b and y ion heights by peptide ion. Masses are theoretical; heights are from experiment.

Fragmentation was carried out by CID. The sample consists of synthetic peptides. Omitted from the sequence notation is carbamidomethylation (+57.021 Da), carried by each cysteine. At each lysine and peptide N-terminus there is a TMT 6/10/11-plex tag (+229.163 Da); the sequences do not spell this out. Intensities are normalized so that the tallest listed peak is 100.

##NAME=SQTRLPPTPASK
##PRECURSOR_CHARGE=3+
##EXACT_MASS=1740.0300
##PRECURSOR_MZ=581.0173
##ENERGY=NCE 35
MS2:
(267.6761,2) [y3++]
(316.2025,20) [y4++]
(317.2022,7) [b1]
(351.7084,76) [b4++]
(376.2757,17) [y1]
(408.2505,24) [b5++]
(445.2608,15) [b2]
(456.7769,15) [b6++]
(463.3078,71) [y2]
(505.3032,15) [b7++]
(520.3211,5) [y8++]
(534.3448,56) [y3]
(546.3085,20) [b3]
(555.8271,34) [b8++]
(598.3716,5) [y9++]
(604.3535,7) [b9++]
(631.3976,100) [y4]
(639.8720,15) [b10++]
(648.8955,12) [y10++]
(683.3880,15) [b11++]
(702.4096,10) [b4]
(712.9248,20) [y11++]
(732.4453,12) [y5]
(815.4937,10) [b5]
(829.4981,20) [y6]
(926.5508,41) [y7]
(1039.6349,5) [y8]
(1110.6469,7) [b8]

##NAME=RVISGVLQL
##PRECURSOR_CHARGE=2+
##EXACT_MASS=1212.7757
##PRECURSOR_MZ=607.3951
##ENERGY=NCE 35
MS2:
(260.1605,2) [y2]
(371.7423,3) [b5++]
(373.2445,1) [y3]
(386.2713,1) [b1]
(421.2765,9) [b6++]
(477.8185,22) [b7++]
(485.3397,2) [b2]
(541.8478,100) [b8++]
(685.4558,1) [b4]
(742.4773,2) [b5]
(841.5457,14) [b6]
(954.6298,21) [b7]
(1082.6884,1) [b8]

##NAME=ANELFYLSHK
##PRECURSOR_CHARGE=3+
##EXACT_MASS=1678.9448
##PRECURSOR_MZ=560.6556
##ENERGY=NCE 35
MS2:
(188.6415,1) [y1++]
(257.1710,48) [y2++]
(300.6870,39) [y3++]
(301.2073,10) [b1]
(357.2290,25) [y4++]
(376.2757,86) [y1]
(415.2502,1) [b2]
(438.7607,28) [y5++]
(512.2949,11) [y6++]
(513.3347,80) [y2]
(544.2928,21) [b3]
(568.8369,3) [y7++]
(600.3667,100) [y3]
(652.8455,23) [b9++]
(657.3769,45) [b4]
(690.3797,1) [y9++]
(713.4507,24) [y4]
(804.4453,94) [b5]
(876.5141,6) [y5]
(967.5087,55) [b6]
(1023.5825,1) [y6]
(1080.5928,18) [b7]
(1167.6248,16) [b8]